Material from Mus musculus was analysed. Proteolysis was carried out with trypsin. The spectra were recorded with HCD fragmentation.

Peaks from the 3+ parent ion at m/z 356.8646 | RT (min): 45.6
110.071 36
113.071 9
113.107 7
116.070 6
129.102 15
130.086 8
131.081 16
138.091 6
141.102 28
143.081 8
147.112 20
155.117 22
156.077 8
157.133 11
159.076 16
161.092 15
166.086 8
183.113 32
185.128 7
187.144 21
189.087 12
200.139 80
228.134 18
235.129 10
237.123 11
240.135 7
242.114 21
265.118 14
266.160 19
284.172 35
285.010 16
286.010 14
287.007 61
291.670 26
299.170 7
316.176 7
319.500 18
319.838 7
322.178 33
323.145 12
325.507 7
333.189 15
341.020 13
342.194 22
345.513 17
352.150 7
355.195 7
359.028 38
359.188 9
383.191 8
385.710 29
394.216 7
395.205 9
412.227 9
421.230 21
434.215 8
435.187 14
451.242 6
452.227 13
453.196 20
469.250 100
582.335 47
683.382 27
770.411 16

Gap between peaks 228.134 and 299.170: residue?
The gap equals 71.036 and corresponds to alanine (A), which has a residue mass of 71.037.

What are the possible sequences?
{"NLASTLGQHK": 0.99}

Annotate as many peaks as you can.
y1 147.11
y2 284.17
y3 412.23
y4 469.25
y4++ 235.13
y5 582.34
y5++ 291.67
y6 683.38
y6++ 342.19
y7 770.41
y7++ 385.71
y8++ 421.23
b2 228.13
b3 299.17
y1-H2O 129.10
y1-NH3 130.09
y2-H2O 266.16
y3-H2O 394.22
y3-NH3 395.21
y4-H2O 451.24
y4-NH3 452.23
y6-H2O++ 333.19
a2 200.14
int(AS-CO) 131.08
int(LA-CO) 157.13
int(AS) 159.08
int(ST-CO) 161.09
int(LA) 185.13
int(ST) 189.09
int(GQH) 323.15
int(STLG) 359.19
immonium H 110.07